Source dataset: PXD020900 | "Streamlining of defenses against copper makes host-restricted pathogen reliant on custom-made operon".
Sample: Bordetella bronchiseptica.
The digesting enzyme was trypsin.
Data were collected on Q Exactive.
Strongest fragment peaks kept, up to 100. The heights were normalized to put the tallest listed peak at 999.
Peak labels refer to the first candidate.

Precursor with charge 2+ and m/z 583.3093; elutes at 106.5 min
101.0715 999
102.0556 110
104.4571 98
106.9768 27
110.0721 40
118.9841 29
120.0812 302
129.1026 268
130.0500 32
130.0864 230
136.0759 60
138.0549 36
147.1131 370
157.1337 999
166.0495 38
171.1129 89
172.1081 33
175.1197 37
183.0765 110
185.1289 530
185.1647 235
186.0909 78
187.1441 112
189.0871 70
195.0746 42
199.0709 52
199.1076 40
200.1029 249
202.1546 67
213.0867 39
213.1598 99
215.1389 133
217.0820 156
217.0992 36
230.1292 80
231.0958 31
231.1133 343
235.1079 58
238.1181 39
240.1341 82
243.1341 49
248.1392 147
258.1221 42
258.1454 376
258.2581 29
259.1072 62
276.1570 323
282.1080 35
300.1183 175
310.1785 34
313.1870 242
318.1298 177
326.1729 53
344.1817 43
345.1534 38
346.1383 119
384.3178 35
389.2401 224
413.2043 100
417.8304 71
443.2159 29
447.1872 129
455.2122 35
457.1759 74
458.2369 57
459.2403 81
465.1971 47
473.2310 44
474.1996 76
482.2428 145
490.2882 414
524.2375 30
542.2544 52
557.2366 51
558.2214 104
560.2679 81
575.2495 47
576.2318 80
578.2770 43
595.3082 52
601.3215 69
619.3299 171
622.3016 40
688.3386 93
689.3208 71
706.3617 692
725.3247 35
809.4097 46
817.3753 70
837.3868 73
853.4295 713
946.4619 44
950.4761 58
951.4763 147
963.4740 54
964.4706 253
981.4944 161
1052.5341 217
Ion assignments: 147.11 y1 | 276.16 y2 | 389.24 y3 | 490.29 y4 | 619.33 y5 | 706.36 y6 | 853.43 y7 | 981.49 y8 | 1052.53 y9 | 185.13 b2 | 313.19 b3 | 129.10 y1-H2O | 130.09 y1-NH3 | 258.15 y2-H2O | 601.32 y5-H2O | 963.47 y8-H2O | 964.47 y8-NH3 | 482.24 y8-H2O 2+ | 157.13 a2 | 172.11 internal AQ-CO | 187.14 internal TL-CO | 189.09 internal SE-CO | 199.07 internal SE-H2O | 200.10 internal AQ | 213.09 internal ET-H2O | 215.14 internal TL | 217.08 internal SE | 217.10 internal FS-H2O | 231.10 internal ET | 235.11 internal FS | 243.13 internal LE | 300.12 internal SET-H2O | 318.13 internal SET | 326.17 internal ETL-H2O | 344.18 internal ETL | 465.20 internal FSET | 101.07 imm(Q) | 102.06 imm(E) | 120.08 imm(F)
Ranked matches:
* LAQFSETLEK (99%)
PTMs: none
Elemental formula: C52H84N12O18
Precursor error: +1.2 ppm
Matched intensity: 69%
Backbone bonds with an ion: 9 of 9
Protein: Valine--tRNA ligase (valS, Q7WHM6)
Position in protein: 941-950
Organism: Bordetella bronchiseptica
Measured neutral mass: 1164.604 Da